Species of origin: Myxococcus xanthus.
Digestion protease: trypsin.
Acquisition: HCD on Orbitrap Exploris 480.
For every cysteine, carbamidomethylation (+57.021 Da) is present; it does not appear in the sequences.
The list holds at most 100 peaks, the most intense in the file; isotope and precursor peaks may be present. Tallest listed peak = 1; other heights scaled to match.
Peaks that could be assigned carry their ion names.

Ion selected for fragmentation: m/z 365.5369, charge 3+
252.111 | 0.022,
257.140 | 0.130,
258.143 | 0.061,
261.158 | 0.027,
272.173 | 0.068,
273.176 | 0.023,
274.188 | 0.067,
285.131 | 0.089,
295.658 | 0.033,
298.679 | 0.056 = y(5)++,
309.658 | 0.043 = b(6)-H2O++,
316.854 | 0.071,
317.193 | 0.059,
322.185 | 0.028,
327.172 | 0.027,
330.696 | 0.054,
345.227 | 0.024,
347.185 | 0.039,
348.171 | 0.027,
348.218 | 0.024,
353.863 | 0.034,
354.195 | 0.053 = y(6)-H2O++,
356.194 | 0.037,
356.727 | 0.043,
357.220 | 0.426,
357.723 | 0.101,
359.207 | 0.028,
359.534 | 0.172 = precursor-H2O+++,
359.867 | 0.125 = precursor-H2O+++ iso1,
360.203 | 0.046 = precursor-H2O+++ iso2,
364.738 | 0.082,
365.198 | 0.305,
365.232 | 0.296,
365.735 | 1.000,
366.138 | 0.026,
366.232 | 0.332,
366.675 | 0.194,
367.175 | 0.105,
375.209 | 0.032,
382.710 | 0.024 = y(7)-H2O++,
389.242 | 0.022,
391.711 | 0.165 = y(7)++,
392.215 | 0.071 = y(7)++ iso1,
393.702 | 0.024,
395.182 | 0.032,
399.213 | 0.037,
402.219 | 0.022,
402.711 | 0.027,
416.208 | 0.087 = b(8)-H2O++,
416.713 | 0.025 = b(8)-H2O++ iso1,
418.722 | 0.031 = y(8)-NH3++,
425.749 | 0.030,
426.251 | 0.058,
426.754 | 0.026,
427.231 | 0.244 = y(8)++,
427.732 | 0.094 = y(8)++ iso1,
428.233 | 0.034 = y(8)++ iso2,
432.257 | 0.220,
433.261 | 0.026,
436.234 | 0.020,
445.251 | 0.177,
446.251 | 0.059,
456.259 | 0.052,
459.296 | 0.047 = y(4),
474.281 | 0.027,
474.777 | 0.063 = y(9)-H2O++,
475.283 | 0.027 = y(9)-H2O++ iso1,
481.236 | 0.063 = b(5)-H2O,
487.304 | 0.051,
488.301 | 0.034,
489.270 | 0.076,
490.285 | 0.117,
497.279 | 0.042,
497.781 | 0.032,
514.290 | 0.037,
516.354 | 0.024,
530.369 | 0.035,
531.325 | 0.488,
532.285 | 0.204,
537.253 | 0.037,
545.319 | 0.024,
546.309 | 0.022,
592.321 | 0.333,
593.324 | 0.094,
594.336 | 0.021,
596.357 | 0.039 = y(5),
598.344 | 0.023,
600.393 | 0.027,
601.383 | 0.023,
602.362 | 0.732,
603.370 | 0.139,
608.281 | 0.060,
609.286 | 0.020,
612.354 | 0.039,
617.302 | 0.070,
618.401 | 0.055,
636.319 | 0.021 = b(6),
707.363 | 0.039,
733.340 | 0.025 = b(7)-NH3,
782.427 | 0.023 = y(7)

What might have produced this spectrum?
QLAGEHNVVK, high

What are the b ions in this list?
b6.

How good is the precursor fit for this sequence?
The computed m/z is 365.5366; the error is therefore +0.8 ppm.